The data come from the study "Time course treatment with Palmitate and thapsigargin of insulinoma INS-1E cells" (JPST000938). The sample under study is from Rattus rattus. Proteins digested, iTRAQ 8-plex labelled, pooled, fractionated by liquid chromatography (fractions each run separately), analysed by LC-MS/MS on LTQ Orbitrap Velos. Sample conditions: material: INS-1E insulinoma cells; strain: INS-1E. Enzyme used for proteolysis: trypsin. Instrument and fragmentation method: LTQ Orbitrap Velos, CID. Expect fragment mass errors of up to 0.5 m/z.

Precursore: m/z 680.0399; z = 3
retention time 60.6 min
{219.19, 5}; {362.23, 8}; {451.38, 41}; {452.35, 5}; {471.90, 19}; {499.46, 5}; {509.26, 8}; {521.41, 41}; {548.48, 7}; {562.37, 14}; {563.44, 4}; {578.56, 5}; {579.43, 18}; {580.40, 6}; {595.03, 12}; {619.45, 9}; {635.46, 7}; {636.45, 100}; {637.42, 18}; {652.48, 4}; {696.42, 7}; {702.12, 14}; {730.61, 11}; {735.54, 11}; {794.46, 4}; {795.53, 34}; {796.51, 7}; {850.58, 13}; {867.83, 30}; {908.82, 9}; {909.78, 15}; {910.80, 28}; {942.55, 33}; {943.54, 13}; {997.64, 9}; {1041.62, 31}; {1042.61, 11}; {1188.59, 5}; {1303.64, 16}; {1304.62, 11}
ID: (itraq8)-DFEVFVFDVGQK(itraq8)
Reliability: 0.99
Other contenders: none found
Mods: an iTRAQ 8-plex tag on the N-terminus and an iTRAQ 8-plex tag on K12
Precursor mass error: -2.6 ppm
Bonds covered: 9 of 11
Source protein: Di-N-acetylchitobiase (Ctbs, Q01460)
Observed mass: 2037.098 Da
Fragment matches: 451.38 y1, 452.35 y1 13C, 471.90 b5(2+), 499.46 y6(2+), 521.41 b6(2+), 562.37 y2-NH3, 563.44 y2-NH3 13C, 579.43 y2, 580.40 y2 13C, 595.03 b7(2+), 619.45 y3-NH3, 636.45 y3, 637.42 y3 13C, 652.48 b8(2+), 696.42 b3, 702.12 b9(2+), 730.61 b10(2+), 735.54 y4, 794.46 b11(2+), 795.53 b4, 796.51 b4 13C, 850.58 y5, 942.55 b5, 943.54 b5 13C, 997.64 y6, 1041.62 b6, 1042.61 b6 13C, 1188.59 b7, 1303.64 b8, 1304.62 b8 13C